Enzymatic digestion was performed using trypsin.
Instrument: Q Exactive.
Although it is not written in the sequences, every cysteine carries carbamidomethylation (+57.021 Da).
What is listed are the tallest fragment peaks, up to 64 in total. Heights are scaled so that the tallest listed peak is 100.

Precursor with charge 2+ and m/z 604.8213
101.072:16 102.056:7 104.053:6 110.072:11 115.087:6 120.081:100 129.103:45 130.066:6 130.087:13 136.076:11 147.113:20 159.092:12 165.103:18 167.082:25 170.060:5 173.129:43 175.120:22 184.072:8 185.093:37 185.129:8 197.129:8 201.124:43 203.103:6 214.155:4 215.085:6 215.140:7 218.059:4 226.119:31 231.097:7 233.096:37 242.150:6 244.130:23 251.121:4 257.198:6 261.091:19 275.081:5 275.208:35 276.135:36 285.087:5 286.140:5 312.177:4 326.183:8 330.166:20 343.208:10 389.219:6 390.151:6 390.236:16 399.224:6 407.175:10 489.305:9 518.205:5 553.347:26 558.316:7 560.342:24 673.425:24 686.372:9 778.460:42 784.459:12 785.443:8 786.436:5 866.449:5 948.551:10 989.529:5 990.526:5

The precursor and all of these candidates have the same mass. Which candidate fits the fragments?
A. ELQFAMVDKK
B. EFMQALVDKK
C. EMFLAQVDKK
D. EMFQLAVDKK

D fits best. b and y ions that find a matching peak: 4 for A, 5 for B, 6 for C and 8 for D.

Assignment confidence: 0.99
Fragment matches:
147.113,y1 +K
275.208,y2 +K
390.236,y3 +D
489.305,y4 +V
560.342,y5 +A
673.425,y6 +L
948.551,y8 +FQ
261.091,b2 +EM
129.103,y1-H2O
130.087,y1-NH3
257.198,y2-H2O
784.459,y7-NH3
390.151,b3-H2O
518.205,b4-H2O
102.056,a1
233.096,a2
286.140,AVD internal
389.219,FQL internal
399.224,LAVD internal
407.175,MFQ internal
101.072,immonium Q
104.053,immonium M
120.081,immonium F